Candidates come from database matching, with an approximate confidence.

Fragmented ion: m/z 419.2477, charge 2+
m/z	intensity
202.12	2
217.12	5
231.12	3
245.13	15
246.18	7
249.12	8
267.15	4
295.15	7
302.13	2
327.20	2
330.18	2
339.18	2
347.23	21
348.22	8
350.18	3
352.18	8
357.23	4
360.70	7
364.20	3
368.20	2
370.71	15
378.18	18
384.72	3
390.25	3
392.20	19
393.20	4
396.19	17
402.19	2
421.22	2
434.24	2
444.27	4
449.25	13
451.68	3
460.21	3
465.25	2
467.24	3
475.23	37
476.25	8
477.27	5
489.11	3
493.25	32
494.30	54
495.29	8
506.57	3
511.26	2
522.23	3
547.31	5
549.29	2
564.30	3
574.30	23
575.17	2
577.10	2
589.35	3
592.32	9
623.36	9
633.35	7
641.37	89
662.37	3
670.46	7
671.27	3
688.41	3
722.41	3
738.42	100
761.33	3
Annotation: y2 +VK = 246.18 | y3 +T = 347.23 | y4 +F = 494.30 | y5 +F = 641.37 | y6 +P = 738.42 | b5 = 592.32 | y4-17 = 477.27 | y5-18 = 623.36 | y6-18^2+ = 360.70 | b5-18 = 574.30 | internal PF = 245.13 | internal FF-28 = 267.15 | internal FF = 295.15 | internal PFF = 392.20 | internal FFT = 396.19 | internal PFFT = 493.25
Sequences that fit:
* VPFFTVK (firm)
Modified residues: none
Formula: C43H64N8O9
Calculated monoisotopic mass: 836.4796 Da
Mass error: +1.5 ppm
Explained intensity: 64%
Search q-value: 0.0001
Protein match: Hypothetical lipoprotein (Fjoh_2993, A5FFK2)
Position in protein: 140-146
Protein's organism: Flavobacterium johnsoniae
Observed mass: 836.481 Da
Stretches of unproven order: V6-K7

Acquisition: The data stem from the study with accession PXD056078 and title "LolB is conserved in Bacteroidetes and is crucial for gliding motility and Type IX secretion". The sample derives from Flavobacterium johnsoniae. The protease used was trypsin. Spectra were acquired on timsTOF Pro.